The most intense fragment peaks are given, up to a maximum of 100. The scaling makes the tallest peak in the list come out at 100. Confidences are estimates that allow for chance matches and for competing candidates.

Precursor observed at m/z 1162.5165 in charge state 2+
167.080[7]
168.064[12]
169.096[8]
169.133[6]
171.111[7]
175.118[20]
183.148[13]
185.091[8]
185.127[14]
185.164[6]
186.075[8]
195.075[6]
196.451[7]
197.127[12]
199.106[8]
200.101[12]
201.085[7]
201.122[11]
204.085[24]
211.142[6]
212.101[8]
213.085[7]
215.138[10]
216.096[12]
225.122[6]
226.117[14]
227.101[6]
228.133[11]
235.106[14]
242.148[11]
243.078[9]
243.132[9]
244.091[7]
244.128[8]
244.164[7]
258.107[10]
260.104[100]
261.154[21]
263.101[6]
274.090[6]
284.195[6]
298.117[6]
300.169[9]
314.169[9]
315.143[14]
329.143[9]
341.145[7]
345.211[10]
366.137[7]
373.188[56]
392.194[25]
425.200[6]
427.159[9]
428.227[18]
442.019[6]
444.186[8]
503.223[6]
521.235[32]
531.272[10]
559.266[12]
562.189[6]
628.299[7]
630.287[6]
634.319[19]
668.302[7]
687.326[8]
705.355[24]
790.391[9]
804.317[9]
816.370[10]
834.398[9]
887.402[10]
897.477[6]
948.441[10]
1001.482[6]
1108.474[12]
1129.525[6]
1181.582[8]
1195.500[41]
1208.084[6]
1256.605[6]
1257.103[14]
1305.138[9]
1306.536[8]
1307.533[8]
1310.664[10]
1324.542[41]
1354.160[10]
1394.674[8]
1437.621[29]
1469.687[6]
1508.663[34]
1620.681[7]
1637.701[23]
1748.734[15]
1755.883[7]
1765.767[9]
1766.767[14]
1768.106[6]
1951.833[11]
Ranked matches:
* MQLWQEALESC[+57.0215]NEALEMNK | 0.99
Modifications: carbamidomethylation on C11 | Chemical formula: C97H154N26O34S3 | Matched intensity: 63% | Backbone bonds with an ion: 16 of 18 | Organism: Sparus aurata | Order taken from the database: M1-Q2, N18-K19
What each peak is: {"b2": 260.104, "b3": 373.188, "y10": 1195.500, "y11": 1324.542, "y13": 1508.663, "y4": 521.235, "y12": 1437.621, "y3": 392.194, "y6": 705.355, "y14": 1637.701, "y2": 261.154, "y5": 634.319, "internal QLW": 428.227, "y15-NH3": 1748.734, "y15 iso1": 1766.767, "internal WQ": 315.143, "internal AL": 185.127, "internal NE-CO": 216.096, "b4": 559.266, "y9": 1108.474, "internal QL": 242.148, "y16": 1951.833, "y8": 948.441, "internal LE-CO": 215.138, "internal QE": 258.107, "b6": 816.370, "b7": 887.402, "a4": 531.272, "internal EAL": 314.169, "y15": 1765.767, "y7": 834.398, "internal QEA": 329.143, "b2-NH3": 243.078, "internal LW": 300.169, "internal LE": 243.132, "y11-H2O iso1": 1307.533, "internal WQE": 444.186, "y2-NH3": 244.128, "y11-H2O": 1306.536, "b5": 687.326, "internal EA": 201.085, "y14-NH3": 1620.681, "internal NE": 244.091, "y4-H2O": 503.223, "internal LE-H2O": 225.122, "b9": 1129.525}

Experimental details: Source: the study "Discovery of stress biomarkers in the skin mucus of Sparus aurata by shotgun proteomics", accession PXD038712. The sample derives from Sparus aurata. The sample: material: skin mucus; treatment: hypoxia. Enzyme used for proteolysis: trypsin. The peptides were measured on Q Exactive.